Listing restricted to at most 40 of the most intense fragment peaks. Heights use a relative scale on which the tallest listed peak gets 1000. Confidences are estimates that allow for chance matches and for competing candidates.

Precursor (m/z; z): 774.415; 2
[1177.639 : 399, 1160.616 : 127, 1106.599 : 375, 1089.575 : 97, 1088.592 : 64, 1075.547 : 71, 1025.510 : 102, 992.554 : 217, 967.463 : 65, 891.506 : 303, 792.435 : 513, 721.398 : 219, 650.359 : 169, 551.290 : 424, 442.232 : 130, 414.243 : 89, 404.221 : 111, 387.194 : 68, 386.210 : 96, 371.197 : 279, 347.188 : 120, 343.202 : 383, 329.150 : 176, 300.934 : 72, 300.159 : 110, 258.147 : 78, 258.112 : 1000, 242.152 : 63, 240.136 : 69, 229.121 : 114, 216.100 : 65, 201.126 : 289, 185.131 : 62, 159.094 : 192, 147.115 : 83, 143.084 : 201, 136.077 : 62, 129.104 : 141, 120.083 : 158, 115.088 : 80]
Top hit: AADIANTVAAVFQEK - near certain, 99%
Theoretical neutral mass: 1546.7991 Da; Share of listed intensity explained: 87%; Backbone bonds with an ion: 12 of 14; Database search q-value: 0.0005; Precursor neutral mass: 1546.815 Da; Order not shown by the fragments: Q13-E14
Identified fragments:
115.088 a2
120.083 Imm-F
129.104 y1-H2O
143.084 b2
147.115 y1
185.131 int. IA
201.126 int. TV
216.100 int. NT
229.121 int. DI
242.152 int. VAA
258.112 b3
258.147 y2-H2O
300.159 int. ADI
343.202 a4
371.197 b4
386.210 y3-H2O
387.194 y3-NH3
404.221 y3
414.243 a5
442.232 b5
551.290 y4
650.359 y5
721.398 y6
792.435 y7
891.506 y8
992.554 y9
1088.592 y10-H2O
1089.575 y10-NH3
1106.599 y10
1160.616 y11-NH3
1177.639 y11

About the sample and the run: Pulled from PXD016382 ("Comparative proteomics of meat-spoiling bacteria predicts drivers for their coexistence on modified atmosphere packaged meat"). Sample conditions: material: bacterial cells; medium: meat simulation medium; time: exponential growth phase. Digestion was done with trypsin. Tandem mass spectra were obtained on Q Exactive HF-X by means of HCD fragmentation.